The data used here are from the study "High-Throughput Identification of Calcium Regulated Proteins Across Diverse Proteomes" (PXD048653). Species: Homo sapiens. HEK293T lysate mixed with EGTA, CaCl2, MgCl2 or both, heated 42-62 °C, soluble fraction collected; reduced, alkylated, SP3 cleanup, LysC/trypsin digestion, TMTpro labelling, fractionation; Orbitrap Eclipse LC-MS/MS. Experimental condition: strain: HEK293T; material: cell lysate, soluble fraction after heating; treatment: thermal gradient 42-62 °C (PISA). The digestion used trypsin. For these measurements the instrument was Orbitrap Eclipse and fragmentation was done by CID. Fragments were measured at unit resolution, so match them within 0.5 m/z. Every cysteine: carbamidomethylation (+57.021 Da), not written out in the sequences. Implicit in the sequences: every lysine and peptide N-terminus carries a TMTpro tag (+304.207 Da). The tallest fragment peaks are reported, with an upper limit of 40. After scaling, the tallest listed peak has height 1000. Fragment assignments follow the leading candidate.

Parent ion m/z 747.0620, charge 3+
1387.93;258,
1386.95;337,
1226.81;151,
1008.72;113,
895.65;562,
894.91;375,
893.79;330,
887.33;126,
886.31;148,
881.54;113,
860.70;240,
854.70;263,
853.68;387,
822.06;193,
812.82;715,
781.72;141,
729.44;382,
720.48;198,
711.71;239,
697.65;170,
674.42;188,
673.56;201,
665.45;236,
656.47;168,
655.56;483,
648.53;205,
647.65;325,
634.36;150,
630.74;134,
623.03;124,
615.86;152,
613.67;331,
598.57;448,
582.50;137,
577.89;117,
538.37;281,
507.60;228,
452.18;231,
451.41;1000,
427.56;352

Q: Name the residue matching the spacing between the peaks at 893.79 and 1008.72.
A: The distance between the peaks is 114.93, which fits the residue mass of aspartate (D), 115.03.

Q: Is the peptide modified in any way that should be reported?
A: Yes. To be listed: dioxidation on W7.

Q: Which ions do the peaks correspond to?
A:
427.56: y5++
451.41: y1
507.60: y6++
598.57: y2
647.65: b3
655.56: y3
656.47: y3 isotope
812.82: b11-H2O++
853.68: y5
854.70: y5 isotope
886.31: b12-H2O++
893.79: b5
894.91: b12++
1008.72: b6
1226.81: b7
1386.95: b8
1387.93: b8 isotope

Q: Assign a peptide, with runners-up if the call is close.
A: TIQFVDW[Dioxidation]CPTGFK
Assignment confidence: 0.90

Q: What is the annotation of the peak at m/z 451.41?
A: m/z 451.41 = y1; the last residue (K), charge 1+.

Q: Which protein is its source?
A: Tubulin alpha-1A chain (TUBA1A, Q71U36), residues 340 to 352 (shared; other genes: 4).

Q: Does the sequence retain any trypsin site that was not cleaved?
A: No, none.